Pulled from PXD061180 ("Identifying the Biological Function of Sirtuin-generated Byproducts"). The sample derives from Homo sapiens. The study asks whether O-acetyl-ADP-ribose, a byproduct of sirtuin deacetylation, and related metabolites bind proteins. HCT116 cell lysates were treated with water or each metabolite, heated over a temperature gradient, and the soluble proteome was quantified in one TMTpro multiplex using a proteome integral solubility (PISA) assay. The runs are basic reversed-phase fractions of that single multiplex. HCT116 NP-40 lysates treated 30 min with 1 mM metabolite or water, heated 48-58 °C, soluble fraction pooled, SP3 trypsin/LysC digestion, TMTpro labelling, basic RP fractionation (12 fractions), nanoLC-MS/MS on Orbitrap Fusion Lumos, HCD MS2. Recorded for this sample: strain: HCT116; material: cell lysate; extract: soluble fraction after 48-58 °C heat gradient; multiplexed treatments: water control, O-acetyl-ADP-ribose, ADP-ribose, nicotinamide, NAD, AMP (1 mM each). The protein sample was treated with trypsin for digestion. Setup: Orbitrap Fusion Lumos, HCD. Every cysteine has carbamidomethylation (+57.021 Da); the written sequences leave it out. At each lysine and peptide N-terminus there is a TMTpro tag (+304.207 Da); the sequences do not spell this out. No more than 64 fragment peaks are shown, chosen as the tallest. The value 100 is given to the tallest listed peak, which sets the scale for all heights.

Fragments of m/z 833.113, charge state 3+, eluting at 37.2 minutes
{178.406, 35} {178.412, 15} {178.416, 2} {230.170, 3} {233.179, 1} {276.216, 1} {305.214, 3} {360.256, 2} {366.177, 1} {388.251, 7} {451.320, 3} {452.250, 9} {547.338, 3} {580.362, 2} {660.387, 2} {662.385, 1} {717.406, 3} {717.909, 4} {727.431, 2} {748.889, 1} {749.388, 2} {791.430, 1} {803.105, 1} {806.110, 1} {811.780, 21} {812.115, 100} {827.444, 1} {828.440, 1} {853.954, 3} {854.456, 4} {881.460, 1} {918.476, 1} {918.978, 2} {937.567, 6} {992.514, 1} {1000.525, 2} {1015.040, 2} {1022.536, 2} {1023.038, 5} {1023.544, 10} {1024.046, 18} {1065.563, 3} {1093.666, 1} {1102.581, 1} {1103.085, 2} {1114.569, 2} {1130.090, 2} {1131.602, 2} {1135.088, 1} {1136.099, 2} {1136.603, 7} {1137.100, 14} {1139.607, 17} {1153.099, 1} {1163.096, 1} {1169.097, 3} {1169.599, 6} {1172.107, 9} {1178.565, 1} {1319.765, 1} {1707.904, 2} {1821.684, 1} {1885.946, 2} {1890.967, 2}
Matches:
* M(+15.99)PIEGSENPERPFLEK, probability 90%
Chemical formula: C98[13C]14H179N23[15N]4O34S | Calculated mass: 2496.3180 Da | Matched intensity: 29% | Bond coverage: 9 of 15 | Protein match: Cyclin-T1 (CCNT1, O60563) | Neutral mass: 2496.317 Da | Residues whose order the peaks leave open: P2-I3, G5-E7, P9-E10, P12-L14
Peak annotations: 451.320 y1; 580.362 y2; 937.567 y5; 1093.666 y6; 547.338 y6 2+; 1319.765 y8; 660.387 y8 2+; 717.406 y9 2+; 853.954 y12 2+; 918.476 y13 2+; 1023.544 y15 2+; 452.250 b1; 662.385 b3; 791.430 b4; 1178.565 b8; 1015.040 y15-NH3 2+; 727.431 b4-CH4SO; 1000.525 b7-CH4SO; 1114.569 b8-CH4SO; 811.780 p-CH4SO 3+; 827.444 p-NH3 3+; 305.214 whole tag; 717.909 y9 2+ 13C; 854.456 y12 2+ 13C; 918.978 y13 2+ 13C; 1024.046 y15 2+ 13C